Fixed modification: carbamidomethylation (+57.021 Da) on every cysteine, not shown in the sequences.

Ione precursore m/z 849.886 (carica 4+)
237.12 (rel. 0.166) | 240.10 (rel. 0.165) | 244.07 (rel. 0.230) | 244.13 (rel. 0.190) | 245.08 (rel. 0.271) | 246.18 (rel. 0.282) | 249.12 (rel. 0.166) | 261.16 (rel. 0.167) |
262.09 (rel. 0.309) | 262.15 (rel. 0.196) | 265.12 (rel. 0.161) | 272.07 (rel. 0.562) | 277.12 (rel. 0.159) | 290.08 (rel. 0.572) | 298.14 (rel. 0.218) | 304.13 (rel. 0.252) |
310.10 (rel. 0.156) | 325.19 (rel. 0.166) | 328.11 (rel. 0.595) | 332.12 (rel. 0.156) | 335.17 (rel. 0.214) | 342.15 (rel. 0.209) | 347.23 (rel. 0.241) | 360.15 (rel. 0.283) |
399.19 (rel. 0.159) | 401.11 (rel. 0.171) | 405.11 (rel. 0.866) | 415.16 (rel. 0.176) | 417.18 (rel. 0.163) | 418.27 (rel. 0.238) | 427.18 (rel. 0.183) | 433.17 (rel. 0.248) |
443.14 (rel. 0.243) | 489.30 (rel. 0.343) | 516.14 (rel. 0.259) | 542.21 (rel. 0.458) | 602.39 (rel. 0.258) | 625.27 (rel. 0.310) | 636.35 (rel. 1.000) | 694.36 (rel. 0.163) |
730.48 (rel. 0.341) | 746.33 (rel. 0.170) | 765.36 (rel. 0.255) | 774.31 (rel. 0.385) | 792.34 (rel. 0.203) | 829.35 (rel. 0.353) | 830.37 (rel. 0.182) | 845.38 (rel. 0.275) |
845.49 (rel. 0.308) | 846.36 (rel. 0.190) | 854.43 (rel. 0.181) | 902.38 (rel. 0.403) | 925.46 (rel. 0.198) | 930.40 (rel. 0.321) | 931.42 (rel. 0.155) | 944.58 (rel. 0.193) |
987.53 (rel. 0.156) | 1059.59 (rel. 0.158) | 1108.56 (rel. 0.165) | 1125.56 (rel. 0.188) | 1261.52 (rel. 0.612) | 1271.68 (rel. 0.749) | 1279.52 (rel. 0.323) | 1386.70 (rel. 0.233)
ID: EGYTGFHAGPFDVECEDVDPDDVDKLAATVK [0.90]
Mods: only the fixed ones
Formula: C148H218N36O54S
Matched intensity: 54%
Cleavages seen: 12 of 30
Order taken from the database: E1-H7, G9-D12, V13-V18, P20-D22, V23-D24, V30-K31
Ion assignments: 244.13 [int AAT], 246.18 [y2], 328.11 [int DPD], 332.12 [b3-H2O], 342.15 [int GFH], 347.23 [y3], 360.15 [int PFD], 405.11 [int CED], 417.18 [int GPFD], 418.27 [y4], 427.18 [int DVDP], 433.17 [b4-H2O], 443.14 [int DPDD], 489.30 [y5], 542.21 [int PDDVD], 602.39 [y6], 636.35 [y12++], 730.48 [y7], 774.31 [b7-H2O], 792.34 [b7], 845.38 [y23+++], 902.38 [b9-H2O], 944.58 [y9], 1261.52 [b12-H2O], 1271.68 [y12], 1279.52 [b12], 1386.70 [y13]

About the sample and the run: enzyme=trypsin. Precursor fragmentation: HCD.